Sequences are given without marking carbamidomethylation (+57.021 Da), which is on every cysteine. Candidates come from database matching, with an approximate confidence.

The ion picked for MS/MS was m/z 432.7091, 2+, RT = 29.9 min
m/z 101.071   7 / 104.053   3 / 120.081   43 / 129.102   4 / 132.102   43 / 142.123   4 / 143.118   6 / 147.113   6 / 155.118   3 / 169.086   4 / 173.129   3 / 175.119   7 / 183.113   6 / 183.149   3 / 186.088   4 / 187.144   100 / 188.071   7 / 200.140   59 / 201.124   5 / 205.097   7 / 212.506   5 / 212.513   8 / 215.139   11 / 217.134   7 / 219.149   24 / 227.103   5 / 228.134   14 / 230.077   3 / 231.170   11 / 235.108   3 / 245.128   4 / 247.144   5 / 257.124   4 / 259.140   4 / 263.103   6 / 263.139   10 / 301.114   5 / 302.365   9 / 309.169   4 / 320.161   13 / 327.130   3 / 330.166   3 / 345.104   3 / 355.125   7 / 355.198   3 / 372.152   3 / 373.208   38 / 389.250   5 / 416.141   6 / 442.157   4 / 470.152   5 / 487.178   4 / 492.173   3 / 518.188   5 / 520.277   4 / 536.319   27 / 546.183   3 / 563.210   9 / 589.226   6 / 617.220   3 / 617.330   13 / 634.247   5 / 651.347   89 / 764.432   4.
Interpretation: FDDNAAVL
Certainty: 75%
Precursor neutral mass: 863.404 Da
Labelled peaks:
m/z 101.071   7 n/a / 104.053   3 n/a / 120.081   43 F immonium / 129.102   4 n/a / 132.102   43 y1 / 142.123   4 n/a / 143.118   6 n/a / 147.113   6 n/a / 155.118   3 n/a / 169.086   4 n/a / 173.129   3 n/a / 175.119   7 n/a / 183.113   6 n/a / 183.149   3 n/a / 186.088   4 n/a / 187.144   100 n/a / 188.071   7 n/a / 200.140   59 n/a / 201.124   5 n/a / 205.097   7 n/a / 212.506   5 n/a / 212.513   8 n/a / 215.139   11 n/a / 217.134   7 n/a / 219.149   24 n/a / 227.103   5 n/a / 228.134   14 n/a / 230.077   3 n/a / 231.170   11 y2 / 235.108   3 a2 / 245.128   4 n/a / 247.144   5 n/a / 257.124   4 n/a / 259.140   4 n/a / 263.103   6 b2 / 263.139   10 n/a / 301.114   5 n/a / 302.365   9 n/a / 309.169   4 n/a / 320.161   13 n/a / 327.130   3 n/a / 330.166   3 n/a / 345.104   3 n/a / 355.125   7 n/a / 355.198   3 n/a / 372.152   3 n/a / 373.208   38 n/a / 389.250   5 n/a / 416.141   6 n/a / 442.157   4 n/a / 470.152   5 n/a / 487.178   4 n/a / 492.173   3 b4 / 518.188   5 n/a / 520.277   4 n/a / 536.319   27 n/a / 546.183   3 b5-NH3 / 563.210   9 b5 / 589.226   6 n/a / 617.220   3 b6-NH3 / 617.330   13 n/a / 634.247   5 b6 / 651.347   89 n/a / 764.432   4 n/a.

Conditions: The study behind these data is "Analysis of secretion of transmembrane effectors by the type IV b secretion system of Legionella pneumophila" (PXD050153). Sample species: Legionella pneumophila. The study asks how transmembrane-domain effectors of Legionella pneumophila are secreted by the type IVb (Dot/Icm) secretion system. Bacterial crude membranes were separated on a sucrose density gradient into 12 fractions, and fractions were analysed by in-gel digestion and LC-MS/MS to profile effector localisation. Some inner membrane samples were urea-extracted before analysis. enzyme=trypsin. The instrument in this experiment was Q Exactive; ions were fragmented by HCD.